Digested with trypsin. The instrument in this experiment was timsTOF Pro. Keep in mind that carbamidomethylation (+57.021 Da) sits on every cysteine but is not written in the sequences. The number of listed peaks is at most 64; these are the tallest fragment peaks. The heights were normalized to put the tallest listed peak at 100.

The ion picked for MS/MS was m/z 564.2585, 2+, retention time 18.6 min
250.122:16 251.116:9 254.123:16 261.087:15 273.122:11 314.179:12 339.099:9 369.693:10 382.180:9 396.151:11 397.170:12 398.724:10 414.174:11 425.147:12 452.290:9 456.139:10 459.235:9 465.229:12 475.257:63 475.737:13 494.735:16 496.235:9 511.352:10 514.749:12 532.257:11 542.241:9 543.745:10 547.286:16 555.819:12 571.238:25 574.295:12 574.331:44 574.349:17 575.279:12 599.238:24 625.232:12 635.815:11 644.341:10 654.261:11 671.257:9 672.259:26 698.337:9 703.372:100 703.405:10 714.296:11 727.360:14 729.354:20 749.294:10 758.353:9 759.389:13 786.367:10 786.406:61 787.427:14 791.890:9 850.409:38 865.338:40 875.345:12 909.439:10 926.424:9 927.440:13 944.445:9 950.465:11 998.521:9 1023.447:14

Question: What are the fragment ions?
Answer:
475.257 y_4
574.331 y_5 +V
703.372 y_6 +E
850.409 y_7 +M[+15.9949]
425.147 b_3 +NYM[+15.9949]
786.406 y_7-CH4SO
261.087 b_2-NH3
250.122 a_2
532.257 precursor-CH4SO++

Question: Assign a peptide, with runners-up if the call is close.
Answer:
- NYM[+15.9949]EVSVNR (confidence 99%)

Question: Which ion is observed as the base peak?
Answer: m/z 703.372 is assigned as y_6, that is, the last 6 residues (EVSVNR), charge 1+.

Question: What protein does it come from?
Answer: Uncharacterized protein LOC113092593 (LOC113092593, A0A6P6NZ50, Carassius auratus), residues 160 to 168 (shared; other genes: 2).